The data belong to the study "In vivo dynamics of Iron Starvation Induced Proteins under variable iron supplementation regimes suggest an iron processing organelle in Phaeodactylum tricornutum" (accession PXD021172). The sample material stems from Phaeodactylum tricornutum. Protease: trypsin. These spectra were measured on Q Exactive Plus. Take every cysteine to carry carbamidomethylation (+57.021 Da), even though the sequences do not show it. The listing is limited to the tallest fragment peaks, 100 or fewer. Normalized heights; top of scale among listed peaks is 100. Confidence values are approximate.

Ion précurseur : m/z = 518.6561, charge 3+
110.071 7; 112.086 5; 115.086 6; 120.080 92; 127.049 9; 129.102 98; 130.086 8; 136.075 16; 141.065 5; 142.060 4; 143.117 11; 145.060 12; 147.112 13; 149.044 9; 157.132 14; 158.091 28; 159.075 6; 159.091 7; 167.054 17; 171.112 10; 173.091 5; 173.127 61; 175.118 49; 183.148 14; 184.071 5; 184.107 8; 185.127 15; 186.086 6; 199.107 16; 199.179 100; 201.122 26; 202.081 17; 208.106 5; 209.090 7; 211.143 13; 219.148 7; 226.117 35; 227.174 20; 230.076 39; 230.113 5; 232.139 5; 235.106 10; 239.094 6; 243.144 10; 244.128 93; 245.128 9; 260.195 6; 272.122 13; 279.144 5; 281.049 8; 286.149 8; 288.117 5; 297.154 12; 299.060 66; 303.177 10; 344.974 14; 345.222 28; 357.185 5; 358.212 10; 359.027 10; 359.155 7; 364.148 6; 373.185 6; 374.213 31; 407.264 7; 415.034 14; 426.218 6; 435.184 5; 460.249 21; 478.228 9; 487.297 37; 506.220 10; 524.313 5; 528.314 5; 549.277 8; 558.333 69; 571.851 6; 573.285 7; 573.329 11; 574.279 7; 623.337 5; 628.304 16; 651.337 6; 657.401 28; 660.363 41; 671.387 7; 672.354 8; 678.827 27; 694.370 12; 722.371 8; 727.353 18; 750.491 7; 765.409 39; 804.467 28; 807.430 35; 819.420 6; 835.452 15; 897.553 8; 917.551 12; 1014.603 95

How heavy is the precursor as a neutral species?
Neutral mass = 3 × (m/z − 1.00728) = 1552.946 Da.

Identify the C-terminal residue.
R = arginine.

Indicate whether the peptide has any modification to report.
No, none to report.

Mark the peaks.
[(175.118, "y1"), (303.177, "y2"), (374.213, "y3"), (487.297, "y4"), (558.333, "y5"), (657.401, "y6"), (804.467, "y7"), (917.551, "y8"), (1014.603, "y9"), (571.851, "y10 2+"), (227.174, "b2"), (750.491, "b7"), (897.553, "b8"), (158.091, "y1-NH3"), (286.149, "y2-NH3"), (357.185, "y3-NH3"), (199.179, "a2"), (358.212, "internal PIF"), (528.314, "internal PIFVA"), (112.086, "imm(R-NH3)"), (120.080, "imm(F)")]

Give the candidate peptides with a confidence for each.
LIANKPIFVALAQR
Match confidence: 99%

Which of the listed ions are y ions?
y1, y2, y3, y4, y5, y6, y7, y8, y9 and y10.

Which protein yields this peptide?
Polyadenylate-binding protein (PHATRDRAFT_23959, B7GDQ3), residues 392 to 405.

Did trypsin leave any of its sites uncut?
Count: 0.